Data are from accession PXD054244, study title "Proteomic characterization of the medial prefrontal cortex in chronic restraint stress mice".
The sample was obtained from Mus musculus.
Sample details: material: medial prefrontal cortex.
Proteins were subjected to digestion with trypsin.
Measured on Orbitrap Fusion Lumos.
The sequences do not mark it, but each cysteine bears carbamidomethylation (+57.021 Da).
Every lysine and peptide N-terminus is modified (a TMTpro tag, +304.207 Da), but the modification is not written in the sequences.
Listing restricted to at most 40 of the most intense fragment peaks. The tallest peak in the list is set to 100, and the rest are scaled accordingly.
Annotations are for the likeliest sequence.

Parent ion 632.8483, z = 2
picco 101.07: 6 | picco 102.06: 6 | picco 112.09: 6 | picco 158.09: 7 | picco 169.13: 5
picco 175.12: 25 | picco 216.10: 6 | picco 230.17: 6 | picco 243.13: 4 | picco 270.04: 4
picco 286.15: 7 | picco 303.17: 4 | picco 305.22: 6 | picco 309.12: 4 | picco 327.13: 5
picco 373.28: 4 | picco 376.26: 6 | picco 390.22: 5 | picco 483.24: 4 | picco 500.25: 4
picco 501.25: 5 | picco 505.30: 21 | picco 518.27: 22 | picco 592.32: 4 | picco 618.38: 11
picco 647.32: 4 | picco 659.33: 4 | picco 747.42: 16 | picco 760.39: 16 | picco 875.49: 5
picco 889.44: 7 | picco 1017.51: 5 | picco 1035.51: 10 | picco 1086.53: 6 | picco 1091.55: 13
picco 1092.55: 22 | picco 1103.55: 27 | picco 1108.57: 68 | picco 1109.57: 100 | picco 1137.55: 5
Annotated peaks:
175.12: y1 +R
303.17: y2 +Q
390.22: y3 +S
518.27: y4 +Q
647.32: y5 +E
760.39: y6 +I
889.44: y7 +E
376.26: b1 +A
505.30: b2 +E
618.38: b3 +I
747.42: b4 +E
875.49: b5 +Q
158.09: y1-NH3
286.15: y2-NH3
500.25: y4-H2O
501.25: y4-NH3
101.07: Q immonium
102.06: E immonium
112.09: R-NH3 immonium
305.22: tag ion
Top candidate: AEIEQSQR - high
Modified residues: only the fixed ones
Chemical formula: C46[13C]7H90N14[15N]2O19
Theoretical neutral mass: 1263.6744 Da
Matched intensity: 38%
Bonds covered: 7 of 7
Measured neutral mass: 1263.682 Da